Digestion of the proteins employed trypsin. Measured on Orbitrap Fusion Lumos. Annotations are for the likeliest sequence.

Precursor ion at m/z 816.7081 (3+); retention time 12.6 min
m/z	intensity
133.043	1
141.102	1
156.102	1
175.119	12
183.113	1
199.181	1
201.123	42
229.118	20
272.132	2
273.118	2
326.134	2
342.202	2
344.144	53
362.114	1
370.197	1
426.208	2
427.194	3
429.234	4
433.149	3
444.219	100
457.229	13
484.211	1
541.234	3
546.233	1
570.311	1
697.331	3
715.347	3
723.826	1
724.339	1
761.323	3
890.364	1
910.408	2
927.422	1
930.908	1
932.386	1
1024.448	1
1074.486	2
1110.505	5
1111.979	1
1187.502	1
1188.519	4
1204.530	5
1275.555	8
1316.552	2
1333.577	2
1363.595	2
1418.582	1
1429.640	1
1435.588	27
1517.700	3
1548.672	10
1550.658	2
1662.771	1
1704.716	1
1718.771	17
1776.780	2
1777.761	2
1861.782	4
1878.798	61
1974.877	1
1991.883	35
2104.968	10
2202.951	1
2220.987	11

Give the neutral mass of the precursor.
2447.102 Da, found by subtracting 1.00728 from the m/z and multiplying the difference by 3.

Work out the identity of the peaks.
444.219 y4
1878.798 y16
344.144 b3
201.123 a2
1991.883 y17
229.118 b2
1718.771 y15
457.229 b4
175.119 y1
2104.968 y18
1110.505 y19^2+
1204.530 y10
429.234 a4
1861.782 y16-NH3
427.194 y4-NH3
541.234 y5-H2O
715.347 y6
1517.700 y13
697.331 y6-H2O
433.149 int C[Carbamidomethyl]SNA
910.408 y8-NH3
273.118 y2-NH3
342.202 int IDL
426.208 y4-H2O
1333.577 y11
272.132 y2-H2O
1316.552 y11-NH3
326.134 b3-H2O
927.422 y8
723.826 y12^2+
362.114 int C[Carbamidomethyl]SN
2202.951 y19-NH3
1024.448 y9-NH3
1187.502 y10-NH3
1429.640 y12-NH3
133.043 C(cam) immonium
570.311 b5
484.211 int PDRD

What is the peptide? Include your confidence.
DIDLIC[Carbamidomethyl]SNALEYNPDRDPGDR
Certainty: 99%
Alternative assignments: none